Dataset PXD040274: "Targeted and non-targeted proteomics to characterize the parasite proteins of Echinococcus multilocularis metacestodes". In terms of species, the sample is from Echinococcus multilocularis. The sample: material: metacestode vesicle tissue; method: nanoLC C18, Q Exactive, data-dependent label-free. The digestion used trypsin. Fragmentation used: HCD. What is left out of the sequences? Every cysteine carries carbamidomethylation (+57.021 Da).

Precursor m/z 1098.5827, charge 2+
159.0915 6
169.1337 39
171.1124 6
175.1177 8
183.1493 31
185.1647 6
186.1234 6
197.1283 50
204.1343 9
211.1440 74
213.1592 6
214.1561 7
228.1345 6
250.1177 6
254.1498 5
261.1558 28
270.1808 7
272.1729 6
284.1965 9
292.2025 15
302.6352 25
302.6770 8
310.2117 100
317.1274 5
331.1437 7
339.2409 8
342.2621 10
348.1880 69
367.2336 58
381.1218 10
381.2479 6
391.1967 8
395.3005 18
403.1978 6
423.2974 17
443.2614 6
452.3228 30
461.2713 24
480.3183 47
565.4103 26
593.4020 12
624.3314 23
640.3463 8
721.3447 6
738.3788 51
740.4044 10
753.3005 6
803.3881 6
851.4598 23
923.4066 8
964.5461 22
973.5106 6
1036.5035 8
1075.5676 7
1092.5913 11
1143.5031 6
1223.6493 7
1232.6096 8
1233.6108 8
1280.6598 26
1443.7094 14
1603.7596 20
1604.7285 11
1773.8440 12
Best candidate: LPVLGICYGMQLINYLSGGK (prob. 0.99)
PTMs: only the fixed ones; Monoisotopic mass: 2195.1483 Da; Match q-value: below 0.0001; Neutral mass: 2195.151 Da; Stretches of unproven order: L1-P2, C7-Y8, G19-K20
Peak identities:
mz,ion
169.1337,int(PV-CO)
171.1124,int(LG)
183.1493,a2
185.1647,int(VL-CO)
186.1234,y2-H2O
197.1283,int(PV)
204.1343,y2
211.1440,b2
213.1592,int(VL)
228.1345,int(IN)
261.1558,y3
270.1808,int(VLG)
284.1965,int(LGI)
292.2025,b3-H2O
310.2117,b3
317.1274,int(GMQ)
331.1437,int(GIC)
348.1880,y4
367.2336,int(PVLG)
381.1218,int(CYG)
391.1967,int(INY)
395.3005,a4
423.2974,b4
443.2614,y5-H2O
452.3228,a5
461.2713,y5
480.3183,b5
565.4103,a6
593.4020,b6
624.3314,y6
640.3463,int(PVLGIC)
721.3447,y7-NH3
738.3788,y7
851.4598,y8
964.5461,y9
973.5106,b9
1075.5676,y10-NH3
1092.5913,y10
1223.6493,y11
1232.6096,b11
1233.6108,b11 isotope
1280.6598,y12
1603.7596,y14
1773.8440,y16